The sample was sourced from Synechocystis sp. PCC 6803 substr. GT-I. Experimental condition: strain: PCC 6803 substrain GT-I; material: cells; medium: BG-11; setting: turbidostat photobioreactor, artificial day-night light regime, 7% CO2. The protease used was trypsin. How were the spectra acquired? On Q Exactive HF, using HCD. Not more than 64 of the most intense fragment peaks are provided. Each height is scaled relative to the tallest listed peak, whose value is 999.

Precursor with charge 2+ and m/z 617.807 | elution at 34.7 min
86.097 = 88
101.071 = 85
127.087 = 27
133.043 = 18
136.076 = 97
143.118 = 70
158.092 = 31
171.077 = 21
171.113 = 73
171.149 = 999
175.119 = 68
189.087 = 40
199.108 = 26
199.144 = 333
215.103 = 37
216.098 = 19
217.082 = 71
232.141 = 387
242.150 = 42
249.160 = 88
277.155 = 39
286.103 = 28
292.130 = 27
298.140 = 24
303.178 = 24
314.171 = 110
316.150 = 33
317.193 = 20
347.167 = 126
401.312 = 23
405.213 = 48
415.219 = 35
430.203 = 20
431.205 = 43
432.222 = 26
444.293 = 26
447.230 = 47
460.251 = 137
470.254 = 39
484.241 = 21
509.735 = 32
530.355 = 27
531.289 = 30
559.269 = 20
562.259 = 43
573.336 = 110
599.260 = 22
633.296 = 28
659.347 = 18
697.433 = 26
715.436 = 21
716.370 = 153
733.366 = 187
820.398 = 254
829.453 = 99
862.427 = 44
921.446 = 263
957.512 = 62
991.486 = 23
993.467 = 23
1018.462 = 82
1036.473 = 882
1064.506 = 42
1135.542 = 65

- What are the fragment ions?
  175.119,y1 +R
232.141,y2 +G
347.167,y3 +D
460.251,y4 +I
573.336,y5 +I
733.366,y6 +C[Carbamidomethyl]
820.398,y7 +S
921.446,y8 +T
1036.473,y9 +D
1135.542,y10 +V
199.144,b2 +VV
314.171,b3 +D
415.219,b4 +T
158.092,y1-NH3
1018.462,y9-H2O
509.735,y9-H2O 2+
559.269,y10-H2O 2+
484.241,b5-H2O
171.149,a2
171.077,int. TS-H2O
189.087,int. TS
215.103,int. VD
217.082,int. DT
298.140,int. VDT-H2O
316.150,int. VDT
86.097,immonium L/I
133.043,immonium C(cam)

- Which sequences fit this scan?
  {"VVDTSC[Carbamidomethyl]IIDGR": "almost certain, 99%"}

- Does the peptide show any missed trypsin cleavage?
  There are none.

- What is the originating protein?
  Uncharacterized PIN and TRAM-domain containing protein slr1972 (slr1972, P74117), residues 163 to 173.